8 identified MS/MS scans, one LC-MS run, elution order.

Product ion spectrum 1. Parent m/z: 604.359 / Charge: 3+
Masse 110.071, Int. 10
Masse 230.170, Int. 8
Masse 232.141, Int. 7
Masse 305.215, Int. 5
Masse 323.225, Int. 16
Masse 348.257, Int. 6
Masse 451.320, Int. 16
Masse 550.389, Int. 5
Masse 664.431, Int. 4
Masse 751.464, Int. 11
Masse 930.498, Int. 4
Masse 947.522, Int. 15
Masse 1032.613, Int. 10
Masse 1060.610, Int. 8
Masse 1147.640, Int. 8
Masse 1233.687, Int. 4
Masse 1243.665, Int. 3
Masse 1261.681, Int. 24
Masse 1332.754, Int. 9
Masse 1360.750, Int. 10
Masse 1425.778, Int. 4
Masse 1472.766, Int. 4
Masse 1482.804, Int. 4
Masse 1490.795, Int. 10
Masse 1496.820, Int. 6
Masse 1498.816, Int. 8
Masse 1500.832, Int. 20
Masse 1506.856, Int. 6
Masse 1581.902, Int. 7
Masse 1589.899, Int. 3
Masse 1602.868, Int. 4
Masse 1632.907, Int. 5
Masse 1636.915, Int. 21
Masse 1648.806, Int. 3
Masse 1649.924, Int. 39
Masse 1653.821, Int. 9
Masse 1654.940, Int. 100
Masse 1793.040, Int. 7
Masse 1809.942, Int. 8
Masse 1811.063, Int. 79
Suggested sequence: (+304.21)-RTQEQISNVK(+304.21) (confidence 0.99)
Peaks accounted for:
1811.063  precursor
1261.681  b8
451.320  y1
947.522  b5
751.464  y4
1032.613  a6
1360.750  b9
1332.754  y9-H2O
1147.640  b7
1060.610  b6
305.215  intact tag
550.389  y2
930.498  b5-NH3
1233.687  a8
664.431  y3
1243.665  b8-H2O

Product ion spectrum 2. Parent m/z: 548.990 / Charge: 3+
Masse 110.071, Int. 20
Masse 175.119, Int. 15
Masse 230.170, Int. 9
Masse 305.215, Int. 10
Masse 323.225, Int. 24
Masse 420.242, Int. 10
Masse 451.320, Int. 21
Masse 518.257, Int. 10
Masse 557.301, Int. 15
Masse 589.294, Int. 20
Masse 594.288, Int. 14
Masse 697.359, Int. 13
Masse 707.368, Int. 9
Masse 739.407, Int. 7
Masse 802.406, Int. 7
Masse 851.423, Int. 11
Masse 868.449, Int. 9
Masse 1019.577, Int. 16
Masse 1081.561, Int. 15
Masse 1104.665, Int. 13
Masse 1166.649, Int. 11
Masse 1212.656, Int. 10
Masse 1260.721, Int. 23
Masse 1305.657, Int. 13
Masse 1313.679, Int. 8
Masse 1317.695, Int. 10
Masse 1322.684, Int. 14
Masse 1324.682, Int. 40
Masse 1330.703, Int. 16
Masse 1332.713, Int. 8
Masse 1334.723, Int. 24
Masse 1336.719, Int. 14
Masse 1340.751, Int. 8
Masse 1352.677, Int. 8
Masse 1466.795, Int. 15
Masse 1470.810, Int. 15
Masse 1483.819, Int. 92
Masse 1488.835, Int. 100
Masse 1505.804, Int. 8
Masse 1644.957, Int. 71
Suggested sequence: (+304.21)-YRDEVNLK(+304.21) (confidence 0.90)
Peaks accounted for:
1644.957  precursor
451.320  y1
1081.561  b6
851.423  b4-NH3
305.215  intact tag
868.449  b4
739.407  b3

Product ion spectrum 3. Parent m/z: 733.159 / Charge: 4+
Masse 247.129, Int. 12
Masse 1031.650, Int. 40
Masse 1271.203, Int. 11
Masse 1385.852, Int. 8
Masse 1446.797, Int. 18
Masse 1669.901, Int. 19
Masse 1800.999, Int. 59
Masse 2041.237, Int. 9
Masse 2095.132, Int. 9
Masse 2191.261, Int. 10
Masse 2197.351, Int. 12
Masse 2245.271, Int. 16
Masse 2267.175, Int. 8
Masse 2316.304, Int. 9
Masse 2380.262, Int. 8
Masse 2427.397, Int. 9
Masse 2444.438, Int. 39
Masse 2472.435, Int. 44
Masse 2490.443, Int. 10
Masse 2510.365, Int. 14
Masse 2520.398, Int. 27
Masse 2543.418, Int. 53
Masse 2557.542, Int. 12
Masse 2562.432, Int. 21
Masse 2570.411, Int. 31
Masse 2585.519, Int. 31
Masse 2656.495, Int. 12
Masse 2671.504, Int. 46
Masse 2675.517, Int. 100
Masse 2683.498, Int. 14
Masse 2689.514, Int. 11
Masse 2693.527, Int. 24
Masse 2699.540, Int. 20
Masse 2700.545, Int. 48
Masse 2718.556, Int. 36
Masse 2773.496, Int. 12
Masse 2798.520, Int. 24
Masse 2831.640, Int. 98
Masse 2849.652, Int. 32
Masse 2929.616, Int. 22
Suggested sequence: (+304.21)-K(+304.21)GPAS(+79.97)PTRPAAPRPSEAPLLDL (confidence 0.90)
Peaks accounted for:
1800.999  y17
2700.545  b21-H3PO4
2472.435  b19-H3PO4
1031.650  b5-H3PO4
2585.519  b20-H3PO4
2570.411  b19
2798.520  b21
2929.616  precursor
1446.797  y14
2683.498  b20
247.129  y2
2191.261  b16-H3PO4
2095.132  y21-H3PO4
1385.852  b8-H3PO4

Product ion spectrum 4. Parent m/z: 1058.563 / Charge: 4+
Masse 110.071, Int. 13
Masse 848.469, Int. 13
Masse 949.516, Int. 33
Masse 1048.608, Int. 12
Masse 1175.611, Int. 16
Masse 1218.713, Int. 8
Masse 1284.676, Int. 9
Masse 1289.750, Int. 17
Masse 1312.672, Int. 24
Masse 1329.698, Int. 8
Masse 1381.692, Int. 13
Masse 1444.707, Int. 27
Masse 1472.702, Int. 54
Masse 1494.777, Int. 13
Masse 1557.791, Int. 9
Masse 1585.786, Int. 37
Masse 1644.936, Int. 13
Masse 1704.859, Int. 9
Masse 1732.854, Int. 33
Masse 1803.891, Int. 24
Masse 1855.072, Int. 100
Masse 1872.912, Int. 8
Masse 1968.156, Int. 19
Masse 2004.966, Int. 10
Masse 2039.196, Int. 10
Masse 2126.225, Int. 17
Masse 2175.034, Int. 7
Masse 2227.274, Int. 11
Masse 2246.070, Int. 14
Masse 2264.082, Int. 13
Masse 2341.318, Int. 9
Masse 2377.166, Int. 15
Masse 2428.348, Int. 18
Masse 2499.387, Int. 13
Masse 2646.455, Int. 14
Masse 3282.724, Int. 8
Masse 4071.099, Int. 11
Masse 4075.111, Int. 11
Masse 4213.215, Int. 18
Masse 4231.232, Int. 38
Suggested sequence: (+304.21)-EVESVTPEHC(+57.02)IFASNTSALPINQIAAVSQRPEK(+304.21) (confidence 0.98)
Peaks accounted for:
1855.072  y14
1472.702  b10
4231.232  precursor
1585.786  b11
1732.854  b12
949.516  b6
1444.707  a10
1312.672  b9
1803.891  b13
1968.156  y15
2428.348  y20
1289.750  y9
2126.225  y17
1175.611  b8
2377.166  b19
2646.455  y22
2246.070  b18-H2O
110.071  immonium H
1644.936  y12
2499.387  y21
2264.082  b18
848.469  b5
1048.608  y6
2227.274  y18
2004.966  b15
2039.196  y16
2341.318  y19
1704.859  a12
1557.791  a11
1284.676  a9
3282.724  y27
1872.912  b14-H2O
1218.713  y8
2175.034  b17-H2O

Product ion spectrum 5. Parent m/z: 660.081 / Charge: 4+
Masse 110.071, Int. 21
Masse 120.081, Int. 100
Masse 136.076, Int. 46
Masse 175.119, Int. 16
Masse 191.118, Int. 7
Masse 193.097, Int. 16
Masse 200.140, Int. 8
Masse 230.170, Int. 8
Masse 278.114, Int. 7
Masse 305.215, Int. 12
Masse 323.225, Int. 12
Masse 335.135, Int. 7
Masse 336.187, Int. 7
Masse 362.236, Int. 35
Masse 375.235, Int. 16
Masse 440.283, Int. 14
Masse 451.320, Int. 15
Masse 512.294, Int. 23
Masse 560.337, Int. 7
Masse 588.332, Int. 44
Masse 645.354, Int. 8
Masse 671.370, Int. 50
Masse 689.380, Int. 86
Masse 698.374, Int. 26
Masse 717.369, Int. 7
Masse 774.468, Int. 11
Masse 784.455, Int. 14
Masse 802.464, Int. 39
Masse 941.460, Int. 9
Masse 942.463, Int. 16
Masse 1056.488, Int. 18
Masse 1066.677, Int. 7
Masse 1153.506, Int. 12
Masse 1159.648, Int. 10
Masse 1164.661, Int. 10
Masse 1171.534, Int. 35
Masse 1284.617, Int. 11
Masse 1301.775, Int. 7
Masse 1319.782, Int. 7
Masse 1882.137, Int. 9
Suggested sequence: (+304.21)-GPETLFAGYNLNDNEWHTVR (confidence 0.99)
Peaks accounted for:
120.081  immonium F
689.380  b4
671.370  b4-H2O
136.076  immonium Y
588.332  b3
802.464  b5
362.236  b1
698.374  y5
512.294  y4
110.071  immonium H
1056.488  y8
375.235  y3
175.119  y1
784.455  b5-H2O
1153.506  y9-NH3
305.215  intact tag
774.468  a5
941.460  y7
278.114  internal-YN
560.337  a3
335.135  internal-GYN

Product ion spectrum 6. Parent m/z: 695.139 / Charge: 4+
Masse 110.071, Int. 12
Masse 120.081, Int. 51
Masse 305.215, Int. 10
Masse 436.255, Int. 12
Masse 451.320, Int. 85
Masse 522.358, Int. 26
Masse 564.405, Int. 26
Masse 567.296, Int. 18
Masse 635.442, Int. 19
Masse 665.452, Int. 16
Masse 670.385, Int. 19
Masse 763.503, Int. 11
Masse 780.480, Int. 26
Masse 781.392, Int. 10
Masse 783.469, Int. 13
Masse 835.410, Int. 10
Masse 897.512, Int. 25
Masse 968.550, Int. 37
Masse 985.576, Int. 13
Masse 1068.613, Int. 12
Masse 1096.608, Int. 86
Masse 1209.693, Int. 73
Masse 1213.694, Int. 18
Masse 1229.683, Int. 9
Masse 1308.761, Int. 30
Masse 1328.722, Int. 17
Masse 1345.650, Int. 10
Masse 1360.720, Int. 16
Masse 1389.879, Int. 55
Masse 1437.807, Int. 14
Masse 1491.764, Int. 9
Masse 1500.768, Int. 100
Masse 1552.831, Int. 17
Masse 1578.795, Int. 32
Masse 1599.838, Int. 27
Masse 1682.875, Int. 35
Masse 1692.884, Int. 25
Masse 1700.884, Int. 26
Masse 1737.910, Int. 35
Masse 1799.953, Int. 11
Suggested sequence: (+304.21)-LHDINAQLVEDQGFLDTLK(+304.21) (confidence 0.99)
Peaks accounted for:
1096.608  b7
451.320  y1
1209.693  b8
120.081  immonium F
968.550  b6
1737.910  b13
1308.761  b9
564.405  y2
780.480  y4
897.512  b5
670.385  b3
1552.831  b11
665.452  y3
1437.807  b10
783.469  b4
1068.613  a7
110.071  immonium H
305.215  intact tag

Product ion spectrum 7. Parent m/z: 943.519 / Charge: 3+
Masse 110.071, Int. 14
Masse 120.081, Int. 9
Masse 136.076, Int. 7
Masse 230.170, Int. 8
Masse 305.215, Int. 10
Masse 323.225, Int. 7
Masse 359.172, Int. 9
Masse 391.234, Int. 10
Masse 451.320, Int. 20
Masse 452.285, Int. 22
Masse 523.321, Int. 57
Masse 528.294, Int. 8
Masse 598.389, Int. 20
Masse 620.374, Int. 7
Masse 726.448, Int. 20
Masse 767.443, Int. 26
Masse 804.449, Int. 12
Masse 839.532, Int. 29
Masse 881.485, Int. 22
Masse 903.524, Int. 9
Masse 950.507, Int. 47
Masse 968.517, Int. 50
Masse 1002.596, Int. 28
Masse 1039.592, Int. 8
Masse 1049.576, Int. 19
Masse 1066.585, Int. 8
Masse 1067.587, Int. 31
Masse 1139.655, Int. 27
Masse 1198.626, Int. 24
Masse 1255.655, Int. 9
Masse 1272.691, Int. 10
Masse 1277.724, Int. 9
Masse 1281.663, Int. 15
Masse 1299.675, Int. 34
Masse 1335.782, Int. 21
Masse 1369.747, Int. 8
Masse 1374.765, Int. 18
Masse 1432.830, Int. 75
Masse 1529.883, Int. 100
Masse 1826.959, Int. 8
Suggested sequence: (+304.21)-FAPFNSVMTPPPVHYLQFK(+304.21) (confidence 0.99)
Peaks accounted for:
1529.883  y10
1432.830  y9
523.321  b2
968.517  b6
950.507  b6-H2O
1299.675  b9
1067.587  b7
839.532  y4
1002.596  y5
1139.655  y6
767.443  b4
1198.626  b8
881.485  b5
452.285  b1
1335.782  y8
451.320  y1
598.389  y2
726.448  y3
1049.576  b7-H2O
1281.663  b9-H2O
110.071  immonium H
305.215  intact tag
391.234  internal-PPPV
359.172  internal-PFN
120.081  immonium F
528.294  internal-PPPVH
1826.959  b14
1039.592  a7
136.076  immonium Y
620.374  b3

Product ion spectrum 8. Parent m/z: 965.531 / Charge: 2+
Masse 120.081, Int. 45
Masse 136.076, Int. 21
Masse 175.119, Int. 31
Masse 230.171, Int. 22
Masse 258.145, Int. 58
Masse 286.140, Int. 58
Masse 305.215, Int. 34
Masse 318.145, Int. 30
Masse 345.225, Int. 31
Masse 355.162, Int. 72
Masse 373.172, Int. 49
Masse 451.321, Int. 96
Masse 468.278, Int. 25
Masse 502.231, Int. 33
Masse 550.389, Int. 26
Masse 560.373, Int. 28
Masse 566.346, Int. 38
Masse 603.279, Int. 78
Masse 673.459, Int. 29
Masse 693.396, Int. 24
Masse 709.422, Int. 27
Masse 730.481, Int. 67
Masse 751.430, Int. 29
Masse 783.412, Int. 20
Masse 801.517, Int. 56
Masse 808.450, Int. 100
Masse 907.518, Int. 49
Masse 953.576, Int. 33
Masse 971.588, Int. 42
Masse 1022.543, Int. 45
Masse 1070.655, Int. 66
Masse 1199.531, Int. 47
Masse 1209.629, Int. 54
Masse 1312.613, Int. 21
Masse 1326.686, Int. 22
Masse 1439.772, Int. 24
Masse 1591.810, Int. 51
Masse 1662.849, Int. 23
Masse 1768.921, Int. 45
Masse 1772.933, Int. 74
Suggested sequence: (+304.21)-WLFGELPLNYFAR (confidence 0.90)
Peaks accounted for:
120.081  immonium F
305.215  intact tag
175.119  y1
1439.772  y12
1326.686  y11
136.076  immonium Y
783.412  y6

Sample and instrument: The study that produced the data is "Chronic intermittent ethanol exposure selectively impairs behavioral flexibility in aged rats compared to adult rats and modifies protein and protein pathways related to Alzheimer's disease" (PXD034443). Taxon: Rattus norvegicus. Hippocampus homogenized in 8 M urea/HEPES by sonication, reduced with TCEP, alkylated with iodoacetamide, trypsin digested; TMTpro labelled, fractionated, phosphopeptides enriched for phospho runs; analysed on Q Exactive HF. Experimental condition: material: hippocampus; time: young adult (8 weeks old at start); tmt mix: ethanol gavage and water gavage rats; fraction: 2. The digest was prepared with trypsin. Mass spectrometer: Q Exactive HF.